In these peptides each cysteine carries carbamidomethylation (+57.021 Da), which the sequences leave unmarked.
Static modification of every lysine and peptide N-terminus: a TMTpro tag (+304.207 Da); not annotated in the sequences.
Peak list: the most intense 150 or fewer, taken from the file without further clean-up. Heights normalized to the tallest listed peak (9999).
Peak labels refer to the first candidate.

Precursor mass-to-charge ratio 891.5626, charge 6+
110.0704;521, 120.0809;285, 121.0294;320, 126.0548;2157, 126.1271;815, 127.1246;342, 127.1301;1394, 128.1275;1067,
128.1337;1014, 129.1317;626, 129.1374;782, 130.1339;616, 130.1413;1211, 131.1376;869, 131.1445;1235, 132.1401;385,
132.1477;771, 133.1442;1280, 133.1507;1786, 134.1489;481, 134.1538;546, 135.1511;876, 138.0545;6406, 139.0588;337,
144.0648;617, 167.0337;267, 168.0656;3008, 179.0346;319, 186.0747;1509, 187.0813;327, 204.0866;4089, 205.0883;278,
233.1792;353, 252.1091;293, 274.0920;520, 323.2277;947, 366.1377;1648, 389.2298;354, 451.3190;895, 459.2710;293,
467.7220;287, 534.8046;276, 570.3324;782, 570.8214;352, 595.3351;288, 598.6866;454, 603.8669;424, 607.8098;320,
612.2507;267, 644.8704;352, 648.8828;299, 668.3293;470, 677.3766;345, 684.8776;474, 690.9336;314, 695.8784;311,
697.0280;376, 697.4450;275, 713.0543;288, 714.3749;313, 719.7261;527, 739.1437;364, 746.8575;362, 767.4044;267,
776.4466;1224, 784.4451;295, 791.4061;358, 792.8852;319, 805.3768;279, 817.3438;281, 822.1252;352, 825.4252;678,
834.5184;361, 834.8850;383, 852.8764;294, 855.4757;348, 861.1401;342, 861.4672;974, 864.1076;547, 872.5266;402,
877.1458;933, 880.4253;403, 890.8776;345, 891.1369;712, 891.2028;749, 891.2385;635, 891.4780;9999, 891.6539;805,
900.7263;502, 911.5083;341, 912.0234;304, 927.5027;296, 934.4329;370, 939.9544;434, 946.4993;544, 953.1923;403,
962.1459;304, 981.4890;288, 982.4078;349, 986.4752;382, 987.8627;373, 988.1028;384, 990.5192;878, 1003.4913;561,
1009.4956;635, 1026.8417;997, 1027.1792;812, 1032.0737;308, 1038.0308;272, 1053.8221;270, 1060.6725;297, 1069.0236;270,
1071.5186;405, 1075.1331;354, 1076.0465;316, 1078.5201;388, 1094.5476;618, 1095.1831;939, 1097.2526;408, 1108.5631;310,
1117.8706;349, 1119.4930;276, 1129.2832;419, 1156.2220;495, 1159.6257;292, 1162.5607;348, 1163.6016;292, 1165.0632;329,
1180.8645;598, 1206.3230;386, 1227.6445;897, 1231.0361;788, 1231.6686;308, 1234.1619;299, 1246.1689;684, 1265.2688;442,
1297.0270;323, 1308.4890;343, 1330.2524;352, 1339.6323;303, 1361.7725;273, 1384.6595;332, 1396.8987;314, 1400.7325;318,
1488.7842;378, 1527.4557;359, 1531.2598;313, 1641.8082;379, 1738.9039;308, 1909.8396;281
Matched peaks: 451.3190 y1 +K; 677.3766 b4; 776.4466 b5 +V; 570.8214 b8(2+) +IHN; 684.8776 b10(2+) +LD; 1003.4913 b16(2+); 607.8098 y8-NH3(2+); 138.0545 oxonium HexNAc fragment; 144.0648 oxonium HexNAc fragment; 168.0656 oxonium HexNAc-2H2O; 186.0747 oxonium HexNAc-H2O; 204.0866 oxonium HexNAc; 366.1377 oxonium HexHexNAc; 1026.8417 Y0(3+); 1094.5476 Y1(3+); 891.2385 precursor(6+); 110.0704 Imm-H; 126.1271 tag reporter; 127.1246 tag reporter; 127.1301 tag reporter; 128.1275 tag reporter; 128.1337 tag reporter; 129.1317 tag reporter; 129.1374 tag reporter; 130.1339 tag reporter; 130.1413 tag reporter; 131.1376 tag reporter; 131.1445 tag reporter; 132.1401 tag reporter; 132.1477 tag reporter; 133.1442 tag reporter; 133.1507 tag reporter; 134.1489 tag reporter; 134.1538 tag reporter; 135.1511 tag reporter; 139.0588 oxonium HexNAc fragment iso1; 205.0883 oxonium HexNAc iso1; 1027.1792 Y0(3+) iso1
First choice: DGSIVIHNLDYSDNGTFTCDVK carrying about 2264 Da of N-glycan of unsettled composition, taking the precursor as the M+2 isotope peak
Confidence in the match: very likely
Neutral mass: 5343.332 Da

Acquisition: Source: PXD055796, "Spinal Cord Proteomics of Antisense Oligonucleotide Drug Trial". Source organism: Homo sapiens. The sample: run type: fraction series; material: spinal cord tissue; extract: high-pH reversed-phase peptide fraction; fraction: 60. Enzymatic digestion was performed using trypsin. Instrument = Orbitrap Astral; fragmentation = HCD.